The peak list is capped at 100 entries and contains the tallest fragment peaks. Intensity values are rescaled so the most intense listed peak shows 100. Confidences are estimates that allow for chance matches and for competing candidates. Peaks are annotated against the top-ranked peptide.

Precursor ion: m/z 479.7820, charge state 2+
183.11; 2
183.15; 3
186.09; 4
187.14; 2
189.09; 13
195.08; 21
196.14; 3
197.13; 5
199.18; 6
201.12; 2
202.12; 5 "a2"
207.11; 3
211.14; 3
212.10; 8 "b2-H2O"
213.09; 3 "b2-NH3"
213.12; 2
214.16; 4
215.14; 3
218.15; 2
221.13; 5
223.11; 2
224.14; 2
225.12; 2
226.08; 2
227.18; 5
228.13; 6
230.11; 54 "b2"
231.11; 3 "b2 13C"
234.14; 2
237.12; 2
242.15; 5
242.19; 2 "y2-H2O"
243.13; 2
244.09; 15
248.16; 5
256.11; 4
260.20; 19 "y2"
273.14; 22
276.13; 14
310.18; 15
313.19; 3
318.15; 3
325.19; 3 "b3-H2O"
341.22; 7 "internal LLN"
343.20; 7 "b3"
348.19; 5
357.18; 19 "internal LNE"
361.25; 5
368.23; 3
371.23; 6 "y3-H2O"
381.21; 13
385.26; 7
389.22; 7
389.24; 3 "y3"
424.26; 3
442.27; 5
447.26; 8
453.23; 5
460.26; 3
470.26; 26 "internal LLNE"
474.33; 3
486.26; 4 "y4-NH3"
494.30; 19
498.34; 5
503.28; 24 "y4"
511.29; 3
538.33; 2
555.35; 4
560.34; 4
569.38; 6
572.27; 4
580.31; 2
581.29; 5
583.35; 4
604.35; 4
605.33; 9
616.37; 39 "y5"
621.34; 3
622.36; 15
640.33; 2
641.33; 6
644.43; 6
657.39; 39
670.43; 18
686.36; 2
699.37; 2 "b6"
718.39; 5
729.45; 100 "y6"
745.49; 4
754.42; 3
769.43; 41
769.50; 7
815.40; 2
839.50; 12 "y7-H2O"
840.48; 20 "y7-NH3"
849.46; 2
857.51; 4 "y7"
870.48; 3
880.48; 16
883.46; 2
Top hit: TQLLNEIK
Posterior probability: 99%
Modified residues: none
Cleavages seen: 6 of 7
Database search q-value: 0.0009
From protein: Protein KRI1 (KRI1, P42846)
Position in protein: 166-173
Protein's organism: Saccharomyces cerevisiae
Precursor neutral mass: 957.549 Da
Order taken from the database: I7-K8

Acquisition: Organism of origin: Saccharomyces cerevisiae. The sample: material: affinity pull-down eluate. Proteins were subjected to digestion with trypsin. The instrument in this experiment was Orbitrap Fusion Lumos. Fragments with a clear isotope pattern were recalculated as singly charged ions.